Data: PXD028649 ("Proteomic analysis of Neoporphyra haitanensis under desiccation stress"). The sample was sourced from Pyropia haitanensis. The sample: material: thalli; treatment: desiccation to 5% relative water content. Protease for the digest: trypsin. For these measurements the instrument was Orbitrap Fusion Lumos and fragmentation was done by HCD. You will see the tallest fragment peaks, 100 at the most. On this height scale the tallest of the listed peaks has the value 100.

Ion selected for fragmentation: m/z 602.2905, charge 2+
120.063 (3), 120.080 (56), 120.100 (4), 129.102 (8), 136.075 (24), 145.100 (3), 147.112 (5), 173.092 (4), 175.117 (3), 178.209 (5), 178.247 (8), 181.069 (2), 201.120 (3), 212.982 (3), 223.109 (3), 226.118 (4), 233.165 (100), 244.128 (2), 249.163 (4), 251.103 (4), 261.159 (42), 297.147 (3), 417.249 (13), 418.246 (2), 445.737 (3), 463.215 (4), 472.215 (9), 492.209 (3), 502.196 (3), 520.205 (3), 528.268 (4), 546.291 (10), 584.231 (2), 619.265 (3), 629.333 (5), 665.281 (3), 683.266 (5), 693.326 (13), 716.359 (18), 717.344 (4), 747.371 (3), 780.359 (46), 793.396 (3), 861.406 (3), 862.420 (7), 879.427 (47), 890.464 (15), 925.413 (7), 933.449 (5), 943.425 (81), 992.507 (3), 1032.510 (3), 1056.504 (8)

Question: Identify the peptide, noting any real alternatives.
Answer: FLYSM[Oxidation]EGVNK
Certainty: 99%

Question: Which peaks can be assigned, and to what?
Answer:
  233.17 a2+
  943.43 b8+
  120.08 Imm-F
  879.43 y8-CH4SO+
  780.36 y7+
  261.16 b2+
  136.08 Imm-Y
  716.36 y7-CH4SO+
  417.25 y4+
  693.33 y6+
  546.29 y5+
  472.22 y8++
  129.10 y1-H2O+
  1056.50 y9+
  925.41 b8-H2O+
  147.11 y1+
  251.10 internal YS
  463.22 y8-H2O++
  992.51 y9-CH4SO+
  223.11 internal YS-CO
  244.13 y2-NH3+

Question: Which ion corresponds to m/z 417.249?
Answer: m/z 417.249 is due to y4+, that is, the last 4 residues (GVNK), charge 1+.

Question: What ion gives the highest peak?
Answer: The peak at m/z 233.165 is a2+: the first 2 residues (FL), charge 1+, minus CO.